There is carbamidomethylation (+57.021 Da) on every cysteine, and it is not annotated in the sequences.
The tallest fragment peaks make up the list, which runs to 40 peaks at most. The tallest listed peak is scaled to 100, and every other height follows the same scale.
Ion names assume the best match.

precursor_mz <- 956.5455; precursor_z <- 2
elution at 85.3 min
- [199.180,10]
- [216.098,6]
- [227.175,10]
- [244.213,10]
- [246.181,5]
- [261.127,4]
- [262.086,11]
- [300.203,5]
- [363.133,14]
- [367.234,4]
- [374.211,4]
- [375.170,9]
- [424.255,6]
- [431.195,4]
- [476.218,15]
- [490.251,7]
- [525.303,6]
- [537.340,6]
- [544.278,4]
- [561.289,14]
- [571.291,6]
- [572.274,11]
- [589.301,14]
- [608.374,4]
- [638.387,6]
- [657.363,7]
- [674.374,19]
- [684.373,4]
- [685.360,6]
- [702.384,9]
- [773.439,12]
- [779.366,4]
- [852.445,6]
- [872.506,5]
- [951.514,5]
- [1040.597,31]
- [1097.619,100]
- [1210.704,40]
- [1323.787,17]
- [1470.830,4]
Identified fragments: 199.180 (a2) | 216.098 (int TN) | 227.175 (b2) | 246.181 (y2) | 261.127 (int M(ox)L) | 262.086 (int NM(ox)) | 363.133 (int TNM(ox)) | 367.234 (int PAVV) | 374.211 (int M(ox)LI) | 375.170 (int NM(ox)L) | 424.255 (b4-18) | 476.218 (int LTNM(ox)) | 490.251 (y4) | 525.303 (b5-64) | 561.289 (y5) | 571.291 (b5-18) | 572.274 (b5-17) | 589.301 (b5) | 638.387 (b6-64) | 674.374 (y6) | 684.373 (b6-18) | 685.360 (b6-17) | 702.384 (b6) | 773.439 (y7) | 1097.619 (y11) | 1210.704 (y12) | 1323.787 (y13) | 1470.830 (y14)
Assignment: LLTNM(ox)LIGPAVVLADEVK
Posterior probability: 99%
PTMs: oxidation on M5 | Error: +0.7 ppm | Share of listed intensity explained: 80% | Bonds covered: 10 of 17 | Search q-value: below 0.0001 | Protein's organism: Entamoeba histolytica | Order taken from the database: T3-N4, G8-V11, D15-E16, V17-K18

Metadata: Sample origin: Entamoeba histolytica HM-1:IMSS. Recorded for this sample: strain: HM-1:IMSS; material: trophozoites; genotype: empty vector (pEhEx-HA mock); treatment: DSP crosslinking; medium: BIS medium; extract: anti-HA co-immunoprecipitation eluate. Cleavage enzyme: trypsin. The instrument was Orbitrap Fusion Lumos.